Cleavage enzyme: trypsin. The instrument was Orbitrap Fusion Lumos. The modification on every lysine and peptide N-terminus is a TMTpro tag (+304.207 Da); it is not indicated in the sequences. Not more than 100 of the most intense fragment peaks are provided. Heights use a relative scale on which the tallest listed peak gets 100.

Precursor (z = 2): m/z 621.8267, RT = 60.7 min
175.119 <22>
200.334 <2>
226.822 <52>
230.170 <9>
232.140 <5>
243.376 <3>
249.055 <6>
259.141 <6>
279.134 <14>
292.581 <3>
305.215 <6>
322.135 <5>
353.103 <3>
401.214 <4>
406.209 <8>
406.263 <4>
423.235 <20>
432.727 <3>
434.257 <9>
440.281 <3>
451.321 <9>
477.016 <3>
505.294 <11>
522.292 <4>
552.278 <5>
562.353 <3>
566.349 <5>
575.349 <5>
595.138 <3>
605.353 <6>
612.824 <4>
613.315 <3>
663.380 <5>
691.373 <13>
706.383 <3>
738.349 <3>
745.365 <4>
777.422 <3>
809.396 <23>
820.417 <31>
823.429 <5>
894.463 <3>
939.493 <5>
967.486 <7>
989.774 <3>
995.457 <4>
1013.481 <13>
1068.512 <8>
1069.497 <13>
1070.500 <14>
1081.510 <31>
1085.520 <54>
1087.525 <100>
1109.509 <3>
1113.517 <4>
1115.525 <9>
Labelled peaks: 175.12 -> y1, 259.14 -> y2-NH3, 305.22 -> intact tag, 406.21 -> y3-NH3, 406.26 -> a1, 423.24 -> y3, 434.26 -> b1, 505.29 -> b2, 552.28 -> y4, 612.82 -> prec-H2O++, 613.32 -> prec-NH3++, 663.38 -> a3, 691.37 -> b3, 809.40 -> y6, 820.42 -> b4, 939.49 -> a5, 967.49 -> b5
Best match: EAWEFTR
Confidence: near certain, 99%
PTMs: only the fixed ones
Error: +1.9 ppm
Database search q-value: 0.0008
Order not fixed by the main ion series: none